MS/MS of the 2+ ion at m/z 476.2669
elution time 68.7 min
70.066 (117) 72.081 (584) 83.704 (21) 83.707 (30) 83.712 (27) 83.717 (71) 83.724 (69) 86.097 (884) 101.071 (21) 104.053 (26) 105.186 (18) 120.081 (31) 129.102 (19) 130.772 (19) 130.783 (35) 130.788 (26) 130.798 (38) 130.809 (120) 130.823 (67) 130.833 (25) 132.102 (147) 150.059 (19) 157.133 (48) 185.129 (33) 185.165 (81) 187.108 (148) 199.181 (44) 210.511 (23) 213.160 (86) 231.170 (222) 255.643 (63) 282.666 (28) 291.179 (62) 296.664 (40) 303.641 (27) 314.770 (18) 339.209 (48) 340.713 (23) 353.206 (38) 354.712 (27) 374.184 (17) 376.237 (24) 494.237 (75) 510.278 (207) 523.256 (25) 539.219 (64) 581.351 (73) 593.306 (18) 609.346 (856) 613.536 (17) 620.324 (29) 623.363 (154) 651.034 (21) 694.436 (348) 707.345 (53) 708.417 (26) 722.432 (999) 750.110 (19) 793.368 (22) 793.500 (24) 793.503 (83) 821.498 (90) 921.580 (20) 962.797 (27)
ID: GHAEVVNLL (weak, 50%) or HIQDVGGLI (weak, 40%)
Different peptides fit this precursor.
Measured neutral mass: 950.519 Da
Fragment matches (first sequence):
72.08  immonium V
86.10  immonium L/I
132.10  y1
494.24  b5
593.31  b6
707.35  b7

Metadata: Sample: Homo sapiens. Experimental condition: material: lung tumor tissue; clinical group: non-small cell lung carcinoma; extract: MHC class I immunoprecipitation (W6/32), eluted peptides. A protease was not used on the sample before the peptides were measured. Measured on orbitrap.